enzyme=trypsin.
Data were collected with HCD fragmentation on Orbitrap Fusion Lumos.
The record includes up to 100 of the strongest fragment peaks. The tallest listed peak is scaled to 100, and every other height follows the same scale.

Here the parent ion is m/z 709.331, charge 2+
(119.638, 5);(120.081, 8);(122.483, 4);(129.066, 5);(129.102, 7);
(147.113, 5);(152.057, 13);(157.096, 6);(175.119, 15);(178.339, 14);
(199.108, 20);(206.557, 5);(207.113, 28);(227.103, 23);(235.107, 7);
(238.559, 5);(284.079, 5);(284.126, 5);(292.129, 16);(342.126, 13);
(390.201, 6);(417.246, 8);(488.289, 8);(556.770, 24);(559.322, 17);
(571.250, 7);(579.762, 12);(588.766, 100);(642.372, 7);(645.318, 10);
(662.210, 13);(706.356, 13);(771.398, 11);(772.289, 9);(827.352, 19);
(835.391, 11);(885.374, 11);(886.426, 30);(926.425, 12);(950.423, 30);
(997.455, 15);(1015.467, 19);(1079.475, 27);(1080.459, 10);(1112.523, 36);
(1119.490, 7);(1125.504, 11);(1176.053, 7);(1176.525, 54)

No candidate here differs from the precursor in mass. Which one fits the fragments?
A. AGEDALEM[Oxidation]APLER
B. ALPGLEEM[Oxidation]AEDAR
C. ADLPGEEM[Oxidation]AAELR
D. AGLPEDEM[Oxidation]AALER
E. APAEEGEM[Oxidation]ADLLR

Select D (AGLPEDEM[Oxidation]AALER). Matched b and y ions per candidate: 4 for A, 2 for B, 6 for C, 12 for D and 1 for E.

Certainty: very strong, 99%
Identified fragments: 129.066 = b2 | 175.119 = y1 | 199.108 = internal PE-28 | 227.103 = internal PE | 417.246 = y3 | 488.289 = y4 | 556.770 = y10-64^2+ | 559.322 = y5 | 579.762 = y10-18^2+ | 588.766 = y10^2+ | 645.318 = y11^2+ | 706.356 = y6 | 771.398 = y7-64 | 835.391 = y7 | 886.426 = y8-64 | 950.423 = y8 | 1015.467 = y9-64 | 1079.475 = y9 | 1112.523 = y10-64 | 1176.525 = y10